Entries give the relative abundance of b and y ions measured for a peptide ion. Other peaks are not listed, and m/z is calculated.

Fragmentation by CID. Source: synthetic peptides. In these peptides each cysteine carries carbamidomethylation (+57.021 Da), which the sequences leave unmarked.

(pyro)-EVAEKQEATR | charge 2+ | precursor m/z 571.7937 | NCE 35
[175.119,60][y(1)] [276.167,90][y(2)] [282.145,70][b(3)] [347.204,320][y(3)] [366.704,320][y(6)++]
[411.187,40][b(4)] [431.225,60][y(7)++] [466.743,330][y(8)++] [476.246,650][y(4)] [516.278,10][y(9)++]
[539.282,70][b(5)] [604.305,1000][y(5)] [667.341,150][b(6)] [732.400,560][y(6)] [796.384,90][b(7)]
[861.442,90][y(7)] [867.421,20][b(8)] [932.480,40][y(8)] [968.468,20][b(9)]

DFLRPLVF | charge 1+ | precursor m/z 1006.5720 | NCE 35
[475.292,40][y(4)] [532.288,200][b(4)] [631.393,30][y(5)] [742.425,30][b(6)] [744.477,60][y(6)]
[841.493,360][b(7)] [891.545,1000][y(7)]

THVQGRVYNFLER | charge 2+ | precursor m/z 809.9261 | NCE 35
[239.114,170][b(2)] [304.162,50][y(2)] [338.182,330][b(3)] [340.185,30][b(6)++] [389.720,40][b(7)++]
[417.246,60][y(3)] [466.241,90][b(4)] [471.251,300][b(8)++] [523.262,50][b(5)] [528.273,180][b(9)++]
[548.799,50][y(8)++] [564.314,140][y(4)] [577.309,60][y(9)++] [601.807,420][b(10)++] [641.339,120][y(10)++]
[658.349,220][b(11)++] [678.357,220][y(5)] [679.363,270][b(6)] [690.873,260][y(11)++] [722.870,350][b(12)++]
[759.402,280][y(12)++] [778.432,410][b(7)] [841.420,280][y(6)] [940.489,410][y(7)] [941.495,260][b(8)]
[1055.538,230][b(9)] [1096.590,30][y(8)] [1153.611,30][y(9)] [1202.607,180][b(10)] [1281.670,20][y(10)]
[1315.691,150][b(11)] [1444.733,1000][b(12)]

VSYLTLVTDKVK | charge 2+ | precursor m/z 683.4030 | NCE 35
[246.181,40][y(2)] [345.213,20][y(6)++] [350.171,120][b(3)] [374.276,180][y(3)] [452.279,30][y(8)++]
[463.255,60][b(4)] [489.303,110][y(4)] [508.821,90][y(9)++] [560.816,90][b(10)++] [564.303,40][b(5)]
[590.351,980][y(5)] [633.869,420][y(11)++] [689.419,210][y(6)] [776.455,90][b(7)] [802.503,480][y(7)]
[877.503,20][b(8)] [903.551,1000][y(8)] [992.530,70][b(9)] [1016.635,230][y(9)] [1120.625,50][b(10)]
[1179.698,100][y(10)] [1219.693,270][b(11)] [1266.730,30][y(11)]

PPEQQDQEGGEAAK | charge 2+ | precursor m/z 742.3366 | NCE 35
[218.150,30][y(2)] [289.187,100][y(3)] [324.155,100][b(3)] [418.230,30][y(4)] [452.214,90][b(4)]
[475.251,60][y(5)] [516.733,20][y(10)++] [532.273,280][y(6)] [580.273,190][b(5)] [580.763,100][y(11)++]
[645.284,20][y(12)++] [661.315,140][y(7)] [693.810,810][y(13)++] [695.299,1000][b(6)] [789.374,340][y(8)]
[823.358,160][b(7)] [904.401,170][y(9)] [952.401,480][b(8)] [1009.422,70][b(9)] [1032.459,120][y(10)]
[1066.444,100][b(10)] [1160.518,130][y(11)] [1195.486,290][b(11)] [1266.523,130][b(12)] [1289.560,70][y(12)]
[1337.560,210][b(13)] [1386.613,50][y(13)]

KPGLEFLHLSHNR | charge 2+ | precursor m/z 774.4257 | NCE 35
[226.155,20][b(2)] [283.176,20][b(3)] [289.162,30][y(2)] [382.202,20][y(6)++] [396.261,30][b(4)]
[426.221,70][y(3)] [512.278,30][y(8)++] [513.253,290][y(4)] [525.303,70][b(5)] [576.799,30][y(9)++]
[626.337,240][y(5)] [630.348,30][b(11)++] [633.341,80][y(10)++] [661.852,690][y(11)++] [672.372,60][b(6)]
[687.370,30][b(12)++] [710.378,1000][y(12)++] [763.396,320][y(6)] [785.456,80][b(7)] [876.480,190][y(7)]
[922.515,80][b(8)] [1023.548,250][y(8)] [1035.599,150][b(9)] [1122.631,50][b(10)] [1152.591,160][y(9)]
[1259.690,40][b(11)] [1265.675,70][y(10)] [1322.696,150][y(11)] [1373.732,50][b(12)] [1419.749,60][y(12)]

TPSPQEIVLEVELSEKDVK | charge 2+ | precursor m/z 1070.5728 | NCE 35
[361.208,40][y(3)] [489.303,80][y(4)] [511.251,30][b(5)] [618.346,50][y(5)] [640.294,70][b(6)]
[644.853,10][y(11)++] [694.388,10][y(12)++] [705.378,210][y(6)] [750.930,20][y(13)++] [753.378,100][b(7)]
[815.451,40][y(14)++] [818.462,210][y(7)] [852.446,130][b(8)] [879.480,20][y(15)++] [890.472,20][b(16)++]
[928.007,1000][y(16)++] [947.504,680][y(8)] [965.530,120][b(9)] [971.523,840][y(17)++] [997.520,140][b(18)++]
[1020.049,150][y(18)++] [1046.573,370][y(9)] [1094.573,100][b(10)] [1175.615,430][y(10)] [1193.641,110][b(11)]
[1288.699,520][y(11)] [1322.684,100][b(12)] [1387.768,500][y(12)] [1435.768,80][b(13)] [1500.852,220][y(13)]
[1522.800,20][b(14)] [1629.895,110][y(14)] [1651.843,30][b(15)] [1779.938,20][b(16)] [1855.006,60][y(16)]
[1894.964,140][b(17)] [1942.038,40][y(17)] [1994.033,20][b(18)]

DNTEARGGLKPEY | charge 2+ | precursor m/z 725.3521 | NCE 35
[311.124,10][y(2)] [408.177,360][y(3)] [495.772,30][y(9)++] [536.271,50][y(4)] [560.293,20][y(10)++]
[570.294,80][b(11)++] [610.817,30][y(11)++] [634.815,90][b(12)++] [667.839,390][y(12)++] [687.306,70][b(6)]
[763.398,20][y(7)] [801.349,20][b(8)] [914.433,160][b(9)] [919.500,20][y(8)] [990.537,50][y(9)]
[1042.528,1000][b(10)] [1119.579,10][y(10)]

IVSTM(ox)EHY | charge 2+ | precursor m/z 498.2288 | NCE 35
[182.081,20][y(1)] [213.160,260][b(2)] [300.192,20][b(3)] [392.153,40][y(6)++] [407.692,50][b(7)++]
[441.687,20][y(7)++] [448.183,30][y(3)] [548.275,10][b(5)] [595.218,30][y(4)] [696.266,40][y(5)]
[783.298,1000][y(6)] [814.376,20][b(7)] [882.366,40][y(7)]

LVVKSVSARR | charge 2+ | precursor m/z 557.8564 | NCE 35
[175.119,436][y(1)] [213.160,308][b(2)] [312.228,333][b(3)] [313.715,51][b(6)++] [331.220,51][y(2)]
[338.198,77][y(6)++] [402.257,282][y(3)] [440.323,51][b(4)] [451.780,718][y(8)++] [470.801,154][b(9)++]
[489.289,179][y(4)] [501.314,359][y(9)++] [527.355,487][b(5)] [588.358,154][y(5)] [626.424,51][b(6)]
[675.390,385][y(6)] [713.456,128][b(7)] [784.493,26][b(8)] [803.485,154][y(7)] [902.553,128][y(8)]
[940.594,1000][b(9)]

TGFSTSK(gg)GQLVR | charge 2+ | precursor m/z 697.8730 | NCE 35
[274.187,150][y(2)] [306.145,90][b(3)] [387.271,260][y(3)] [393.177,50][b(4)] [407.748,20][y(6)++]
[440.712,20][b(8)++] [451.264,70][y(7)++] [494.225,30][b(5)] [501.788,80][y(8)++] [515.330,150][y(4)]
[545.304,450][y(9)++] [572.352,1000][y(5)] [581.257,20][b(6)] [610.817,40][b(11)++] [618.838,420][y(10)++]
[647.349,110][y(11)++] [814.489,390][y(6)] [823.394,330][b(7)] [880.416,70][b(8)] [901.521,600][y(7)]
[1002.569,370][y(8)] [1008.474,140][b(9)] [1089.601,340][y(9)] [1121.559,120][b(10)] [1220.627,310][b(11)]
[1236.670,20][y(10)]

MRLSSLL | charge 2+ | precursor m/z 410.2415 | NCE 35
[132.102,210][y(1)] [245.186,60][y(2)] [288.149,70][b(2)] [332.218,180][y(3)] [344.694,270][b(6)++]
[401.233,460][b(3)] [488.265,70][b(4)] [532.334,70][y(5)] [575.297,90][b(5)] [688.381,1000][b(6)]

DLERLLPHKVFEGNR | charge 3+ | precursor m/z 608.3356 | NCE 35
[311.651,10][y(5)++] [346.183,110][y(3)] [370.719,20][b(6)++] [419.245,40][b(7)++] [425.233,190][y(7)++]
[475.226,100][y(4)] [487.775,180][b(8)++] [493.762,110][y(8)++] [514.262,30][b(4)] [542.288,220][y(9)++]
[551.822,1000][b(9)++] [598.830,80][y(10)++] [601.356,210][b(10)++] [622.294,470][y(5)] [627.346,60][b(5)]
[655.372,10][y(11)++] [674.890,70][b(11)++] [721.363,720][y(6)] [733.423,40][y(12)++] [739.412,110][b(12)++]
[740.430,370][b(6)] [767.922,20][b(13)++] [797.944,50][y(13)++] [824.944,30][b(14)++] [837.483,30][b(7)]
[849.458,200][y(7)] [854.486,50][y(14)++] [974.542,210][b(8)] [986.517,20][y(8)] [1083.569,10][y(9)]

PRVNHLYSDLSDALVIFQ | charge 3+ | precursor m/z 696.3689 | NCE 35
[294.145,130][y(2)] [407.229,50][y(3)] [506.297,20][y(4)] [598.315,70][b(10)++] [641.831,10][b(11)++]
[734.863,40][b(13)++] [791.405,130][b(14)++] [840.939,600][b(15)++] [897.481,1000][b(16)++] [971.015,580][b(17)++]